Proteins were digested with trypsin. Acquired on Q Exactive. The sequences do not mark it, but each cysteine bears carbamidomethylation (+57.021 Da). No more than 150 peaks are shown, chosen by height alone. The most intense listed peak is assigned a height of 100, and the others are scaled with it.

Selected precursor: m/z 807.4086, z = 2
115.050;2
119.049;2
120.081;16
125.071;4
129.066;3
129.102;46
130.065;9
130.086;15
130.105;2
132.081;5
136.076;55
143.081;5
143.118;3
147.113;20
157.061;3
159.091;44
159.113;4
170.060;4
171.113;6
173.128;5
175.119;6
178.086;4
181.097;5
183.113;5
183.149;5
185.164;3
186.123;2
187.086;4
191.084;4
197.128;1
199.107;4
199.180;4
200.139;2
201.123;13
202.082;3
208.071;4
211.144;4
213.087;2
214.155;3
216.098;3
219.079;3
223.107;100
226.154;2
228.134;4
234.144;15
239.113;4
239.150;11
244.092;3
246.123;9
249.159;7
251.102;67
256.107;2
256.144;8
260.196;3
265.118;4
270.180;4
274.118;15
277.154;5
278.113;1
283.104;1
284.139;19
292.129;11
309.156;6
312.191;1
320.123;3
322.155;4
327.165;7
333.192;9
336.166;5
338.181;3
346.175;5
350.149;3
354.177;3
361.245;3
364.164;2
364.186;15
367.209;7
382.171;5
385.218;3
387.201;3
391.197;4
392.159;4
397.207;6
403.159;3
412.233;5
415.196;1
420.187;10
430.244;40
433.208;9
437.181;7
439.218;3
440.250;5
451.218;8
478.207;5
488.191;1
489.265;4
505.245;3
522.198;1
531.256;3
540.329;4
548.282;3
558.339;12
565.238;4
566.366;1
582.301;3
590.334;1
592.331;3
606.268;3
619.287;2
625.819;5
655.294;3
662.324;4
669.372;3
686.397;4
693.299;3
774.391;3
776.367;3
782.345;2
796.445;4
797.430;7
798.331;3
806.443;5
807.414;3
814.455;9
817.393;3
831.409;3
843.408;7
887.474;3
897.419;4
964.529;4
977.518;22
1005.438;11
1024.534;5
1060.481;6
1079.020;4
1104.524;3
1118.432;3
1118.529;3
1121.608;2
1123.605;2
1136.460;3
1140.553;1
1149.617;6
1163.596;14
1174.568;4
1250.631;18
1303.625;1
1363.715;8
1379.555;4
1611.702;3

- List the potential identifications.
  SYLSWYQQKPWK
Estimated probability: 99%
Alternative assignments: none in contention

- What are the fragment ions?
  129.102 (y1-H2O) | 130.086 (y1-NH3) | 130.105 (y1-H2O 13C) | 136.076 (imm(Y)) | 147.113 (y1) | 159.091 (imm(W)) | 173.128 (int(LS-CO)) | 183.113 (int(LS-H2O)) | 201.123 (int(LS)) | 223.107 (a2) | 226.154 (int(KP)) | 246.123 (int(SW-CO)) | 249.159 (int(YL-CO)) | 251.102 (b2) | 256.107 (int(SW-H2O)) | 256.144 (int(PW-CO)) | 274.118 (int(SW)) | 277.154 (int(YL)) | 284.139 (int(PW)) | 292.129 (int(YQ)) | 322.155 (int(WY-CO)) | 333.192 (y2) | 346.175 (b3-H2O) | 350.149 (int(WY)) | 364.186 (b3) | 385.218 (int(QQK)) | 387.201 (int(LSW)) | 412.233 (y3-H2O) | 420.187 (int(YQQ)) | 430.244 (y3) | 433.208 (b4-H2O) | 437.181 (int(SWY)) | 451.218 (b4) | 478.207 (int(WYQ)) | 489.265 (y7++) | 540.329 (y4-H2O) | 548.282 (int(YQQK)) | 558.339 (y4) | 565.238 (int(SWYQ)) | 582.301 (y8++) | 606.268 (int(WYQQ)) | 619.287 (b5-H2O) | 625.819 (y9++) | 669.372 (y5-NH3) | 686.397 (y5) | 782.345 (b6-H2O) | 797.430 (y6-NH3) | 814.455 (y6) | 977.518 (y7) | 1163.596 (y8) | 1250.631 (y9) | 1363.715 (y10)